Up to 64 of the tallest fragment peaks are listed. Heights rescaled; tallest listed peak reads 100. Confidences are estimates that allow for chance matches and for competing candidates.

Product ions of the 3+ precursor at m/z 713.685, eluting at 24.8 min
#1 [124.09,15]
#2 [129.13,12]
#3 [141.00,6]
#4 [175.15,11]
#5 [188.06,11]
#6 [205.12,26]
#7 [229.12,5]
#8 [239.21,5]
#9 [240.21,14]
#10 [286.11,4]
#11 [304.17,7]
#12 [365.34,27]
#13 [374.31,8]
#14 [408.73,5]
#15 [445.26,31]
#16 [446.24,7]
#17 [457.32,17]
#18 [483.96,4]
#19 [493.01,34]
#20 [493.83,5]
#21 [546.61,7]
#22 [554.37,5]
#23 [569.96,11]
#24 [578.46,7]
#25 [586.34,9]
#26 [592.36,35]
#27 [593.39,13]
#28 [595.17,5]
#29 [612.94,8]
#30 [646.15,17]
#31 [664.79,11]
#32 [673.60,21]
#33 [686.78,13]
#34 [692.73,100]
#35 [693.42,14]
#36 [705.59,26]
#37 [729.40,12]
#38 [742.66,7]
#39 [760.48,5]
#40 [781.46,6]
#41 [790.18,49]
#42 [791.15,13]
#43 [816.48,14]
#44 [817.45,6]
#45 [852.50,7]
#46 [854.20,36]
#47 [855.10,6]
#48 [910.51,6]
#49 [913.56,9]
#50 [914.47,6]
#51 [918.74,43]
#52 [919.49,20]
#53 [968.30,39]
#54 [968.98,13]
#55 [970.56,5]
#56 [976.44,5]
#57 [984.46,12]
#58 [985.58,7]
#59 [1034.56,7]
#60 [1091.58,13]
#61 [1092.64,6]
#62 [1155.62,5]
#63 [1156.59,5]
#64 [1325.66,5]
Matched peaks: 790.18: y15^2+, 918.74: y17^2+, 968.30: y18^2+, 854.20: y16^2+, 592.36: y6, 493.01: y10^2+, 445.26: y5, 365.34: y7^2+, 205.12: b2, 457.32: y9^2+, 646.15: y18^3+, 816.48: y8, 593.39: y6 isotope, 984.46: y10, 729.40: y7, 175.15: y1, 913.56: y9, 374.31: y4, 304.17: b3, 446.24: y5 isotope, 578.46: b10^2+, 985.58: y10 isotope, 817.45: y8 isotope, 914.47: y9 isotope, 1155.62: b10, 408.73: y8^2+, 1325.66: y13, 483.96: y10-H2O^2+
Match: GM(+15.99)VEKPRPEDAPSHFAAAGR - very strong
Mods: oxidation on M2
Matched intensity: 53%
Bond coverage: 13 of 19
Source protein: UTP--glucose-1-phosphate uridylyltransferase (galU, I7G7R7)
Organism: Mycolicibacterium smegmatis
Neutral mass: 2138.033 Da

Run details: Organism: Mycolicibacterium smegmatis. Conditions of this sample: material: whole cells; medium: Middlebrook 7H9; time: mid-exponential phase (OD600 0.8); genotype: wild type. For digestion, trypsin was used. Instrument | Orbitrap Fusion. Fragments were measured at unit resolution, so match them within 0.5 m/z.